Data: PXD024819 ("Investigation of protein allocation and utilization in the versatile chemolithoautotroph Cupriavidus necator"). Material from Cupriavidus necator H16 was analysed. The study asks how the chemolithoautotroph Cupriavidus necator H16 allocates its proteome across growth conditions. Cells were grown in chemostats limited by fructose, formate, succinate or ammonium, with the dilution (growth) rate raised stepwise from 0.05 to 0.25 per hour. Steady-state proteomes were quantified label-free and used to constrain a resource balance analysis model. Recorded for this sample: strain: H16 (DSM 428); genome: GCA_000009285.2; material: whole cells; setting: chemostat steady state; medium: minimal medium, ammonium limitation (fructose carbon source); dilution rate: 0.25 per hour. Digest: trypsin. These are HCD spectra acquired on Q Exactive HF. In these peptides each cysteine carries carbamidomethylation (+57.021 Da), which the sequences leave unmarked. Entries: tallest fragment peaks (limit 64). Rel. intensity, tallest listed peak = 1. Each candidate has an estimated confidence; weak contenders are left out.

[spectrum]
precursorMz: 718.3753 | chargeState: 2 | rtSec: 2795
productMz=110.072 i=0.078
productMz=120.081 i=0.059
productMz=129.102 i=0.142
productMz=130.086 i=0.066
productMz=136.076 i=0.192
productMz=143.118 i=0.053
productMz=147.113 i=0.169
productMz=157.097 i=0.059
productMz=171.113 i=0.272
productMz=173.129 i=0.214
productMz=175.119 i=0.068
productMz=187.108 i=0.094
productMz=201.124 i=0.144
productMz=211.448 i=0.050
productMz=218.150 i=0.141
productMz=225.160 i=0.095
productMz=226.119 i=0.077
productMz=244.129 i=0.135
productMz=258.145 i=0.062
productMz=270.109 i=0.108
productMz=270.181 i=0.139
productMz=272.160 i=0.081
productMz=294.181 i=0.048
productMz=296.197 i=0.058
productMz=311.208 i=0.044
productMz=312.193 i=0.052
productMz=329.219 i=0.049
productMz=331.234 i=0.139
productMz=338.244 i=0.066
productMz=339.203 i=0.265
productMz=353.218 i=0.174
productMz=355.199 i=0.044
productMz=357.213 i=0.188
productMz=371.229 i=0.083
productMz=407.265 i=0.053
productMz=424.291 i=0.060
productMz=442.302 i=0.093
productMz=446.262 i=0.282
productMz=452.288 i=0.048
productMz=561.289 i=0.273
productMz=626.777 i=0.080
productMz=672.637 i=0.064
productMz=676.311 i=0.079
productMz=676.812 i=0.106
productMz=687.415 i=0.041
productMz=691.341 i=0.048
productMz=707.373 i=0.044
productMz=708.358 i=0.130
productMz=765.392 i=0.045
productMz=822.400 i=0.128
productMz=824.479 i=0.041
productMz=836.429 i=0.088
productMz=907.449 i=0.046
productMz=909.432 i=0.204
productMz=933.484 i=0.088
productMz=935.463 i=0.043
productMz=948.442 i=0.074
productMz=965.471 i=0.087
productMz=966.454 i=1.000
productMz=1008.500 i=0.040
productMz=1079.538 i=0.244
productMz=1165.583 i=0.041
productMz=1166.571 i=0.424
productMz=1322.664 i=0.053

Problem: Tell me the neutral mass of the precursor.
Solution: 1434.736 Da, the result of (m/z minus 1.00728) times 2.

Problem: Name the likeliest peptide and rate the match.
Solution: LGVSLGSNFN[Deamidated]DLAK
Probability: 98%

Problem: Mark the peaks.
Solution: [(120.081, "immonium F"), (129.102, "y(1)-H2O"), (130.086, "y(1)-NH3"), (143.118, "a(2)"), (147.113, "y(1)"), (157.097, "internal GV"), (171.113, "b(2)"), (187.108, "internal VS"), (201.124, "y(2)-NH3"), (218.150, "y(2)"), (226.119, "internal GVS-H2O"), (244.129, "internal GVS"), (258.145, "internal SLG"), (270.181, "b(3)"), (329.219, "a(4)"), (331.234, "y(3)"), (339.203, "b(4)-H2O"), (357.213, "b(4)"), (446.262, "y(4)"), (452.288, "b(5)-H2O"), (561.289, "y(5)"), (708.358, "y(6)"), (822.400, "y(7)"), (909.432, "y(8)"), (948.442, "y(9)-H2O"), (966.454, "y(9)"), (1079.538, "y(10)"), (1166.571, "y(11)"), (1322.664, "y(13)")]

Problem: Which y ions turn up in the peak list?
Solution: y1, y2, y3, y4, y5, y6, y7, y8, y9, y10, y11 and y13.

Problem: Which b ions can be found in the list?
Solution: b2, b3 and b4.

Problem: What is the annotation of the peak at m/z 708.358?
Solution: m/z: 708.358 | Ion: y(6) | Description: the last 6 residues (FNDLAK), charge 1+